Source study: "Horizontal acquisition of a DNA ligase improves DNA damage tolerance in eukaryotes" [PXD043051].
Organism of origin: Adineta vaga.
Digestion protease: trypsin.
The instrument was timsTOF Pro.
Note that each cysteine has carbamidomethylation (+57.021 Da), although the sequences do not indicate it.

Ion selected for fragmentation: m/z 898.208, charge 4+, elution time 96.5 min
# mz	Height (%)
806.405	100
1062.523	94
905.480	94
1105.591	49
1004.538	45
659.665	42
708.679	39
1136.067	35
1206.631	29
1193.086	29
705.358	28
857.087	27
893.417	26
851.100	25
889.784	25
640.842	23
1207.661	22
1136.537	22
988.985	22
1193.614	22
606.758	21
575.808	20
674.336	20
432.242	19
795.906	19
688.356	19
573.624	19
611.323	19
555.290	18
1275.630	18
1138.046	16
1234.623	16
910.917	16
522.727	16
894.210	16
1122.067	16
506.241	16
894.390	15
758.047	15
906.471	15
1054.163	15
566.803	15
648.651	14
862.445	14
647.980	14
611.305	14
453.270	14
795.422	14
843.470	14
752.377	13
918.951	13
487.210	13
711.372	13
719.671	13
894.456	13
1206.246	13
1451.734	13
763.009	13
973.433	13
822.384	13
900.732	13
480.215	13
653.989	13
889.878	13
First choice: HTKPGLLSMANAGPNTNGSQFFITTVVTSWLDGK (prob. 90%)
Modified residues: none; Elemental formula: C160H249N43O49S; Cleavages seen: 14 of 33; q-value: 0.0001; Stretches of unproven order: H1-N11, G13-P14, N15-T16, N17-Q20, S29-W30, L31-K34
Marked peaks:
432.242 → y4
705.358 → y6
806.405 → y7
905.480 → y8
1004.538 → y9
1105.591 → y10
1206.631 → y11
575.808 → b11++
611.323 → b12++
688.356 → b14++
795.906 → b16++
988.985 → b20++
659.665 → b20+++
1062.523 → b21++
708.679 → b21+++
1136.067 → b22++
862.445 → y15-H2O++
906.471 → y16-NH3++
566.803 → b11-H2O++
1234.623 → b24-NH3++